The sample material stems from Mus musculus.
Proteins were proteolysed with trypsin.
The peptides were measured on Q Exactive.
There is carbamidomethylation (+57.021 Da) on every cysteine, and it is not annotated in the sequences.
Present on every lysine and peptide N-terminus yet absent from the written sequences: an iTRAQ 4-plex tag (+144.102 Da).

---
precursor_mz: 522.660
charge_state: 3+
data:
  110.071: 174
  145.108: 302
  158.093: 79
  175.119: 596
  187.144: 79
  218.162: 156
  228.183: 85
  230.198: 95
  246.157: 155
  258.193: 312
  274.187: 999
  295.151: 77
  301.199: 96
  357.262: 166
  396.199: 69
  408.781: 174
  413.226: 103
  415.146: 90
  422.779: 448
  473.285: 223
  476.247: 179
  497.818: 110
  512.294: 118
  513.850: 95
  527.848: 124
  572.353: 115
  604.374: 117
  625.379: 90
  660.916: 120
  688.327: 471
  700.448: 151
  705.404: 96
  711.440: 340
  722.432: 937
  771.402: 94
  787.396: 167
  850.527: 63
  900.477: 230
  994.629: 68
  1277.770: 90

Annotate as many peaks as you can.
| m/z | ion |
|---|---|
| 722.432 | y6 |
| 175.119 | y1 |
| 422.779 | b5 2+ |
| 145.108 | whole tag |
| 473.285 | b3 |
| 110.071 | immonium H |
| 218.162 | a1 |
| 246.157 | b1 |
| 527.848 | b7 2+ |
| 660.916 | y10 2+ |
| 512.294 | y4 |
| 604.374 | y9 2+ |
| 572.353 | b4 |
| 497.818 | y7 2+ |
| 413.226 | y3 |
| 705.404 | y6-NH3 |
| 625.379 | y5 |
| 158.093 | y1-NH3 |
| 295.151 | y2-NH3 |
| 396.199 | y3-NH3 |
| 994.629 | y7 |

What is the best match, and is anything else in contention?
TLNVKPLVTHR
Confidence: 0.99
Alternatives: n/a

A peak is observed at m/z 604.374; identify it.
m/z: 604.374 | Ion: y9 2+ | Description: the last 9 residues (NVKPLVTHR), charge 2+